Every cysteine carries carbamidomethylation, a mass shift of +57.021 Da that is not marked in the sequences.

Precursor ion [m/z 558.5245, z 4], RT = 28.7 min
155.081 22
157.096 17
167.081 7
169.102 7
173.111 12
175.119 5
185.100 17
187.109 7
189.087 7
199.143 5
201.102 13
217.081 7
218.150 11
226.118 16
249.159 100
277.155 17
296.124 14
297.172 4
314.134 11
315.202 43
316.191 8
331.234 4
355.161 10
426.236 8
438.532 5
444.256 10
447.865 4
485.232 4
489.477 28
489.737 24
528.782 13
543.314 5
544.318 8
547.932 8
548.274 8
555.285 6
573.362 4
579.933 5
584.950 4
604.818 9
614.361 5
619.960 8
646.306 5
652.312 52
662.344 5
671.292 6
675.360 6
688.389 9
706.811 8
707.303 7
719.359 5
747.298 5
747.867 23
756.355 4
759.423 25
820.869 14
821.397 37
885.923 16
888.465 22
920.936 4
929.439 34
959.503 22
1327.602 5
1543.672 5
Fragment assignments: 189.09 [internal SE-CO], 217.08 [internal SE], 218.15 [y(2)], 249.16 [a(2)], 277.16 [b(2)], 296.12 [internal PSE-H2O], 314.13 [internal PSE], 315.20 [y(3)], 426.24 [y(4)-H2O], 543.31 [y(5)], 547.93 [y(15)+++], 555.29 [y(10)++], 604.82 [y(11)++], 614.36 [y(6)], 619.96 [y(17)+++], 652.31 [y(18)+++], 662.34 [y(12)++], 719.36 [y(13)++], 747.87 [y(14)++], 821.40 [y(15)++], 885.92 [y(16)++], 920.94 [y(17)-NH3++], 929.44 [y(17)++]
Plausible peptides:
1) YLPSEFGNDVDRSHAVEPAK (0.99)
Mods: none | Precursor error: +1.5 ppm | Measured neutral mass: 2230.069 Da | Residues the ladder does not order: Y1-L2, D11-H14, V16-E17, A19-K20
Further peaks fit a co-eluting peptide: GPAEADELLAK/2 at m/z 557.29, with 155.08 [b(2)], 226.12 [b(3)], 331.23 [y(3)], 355.16 [b(4)], 573.36 [y(5)], 688.39 [y(6)], 759.42 [y(7)], 888.47 [y(8)], 959.50 [y(9)]

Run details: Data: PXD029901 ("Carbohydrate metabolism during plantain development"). The sample under study is from Musa AAB Group. Recorded for this sample: material: fruit pulp; extract: phenol extraction, ammonium acetate precipitation, tryptic digest. Peptides were produced with trypsin as the protease. Instrument of acquisition: Q Exactive.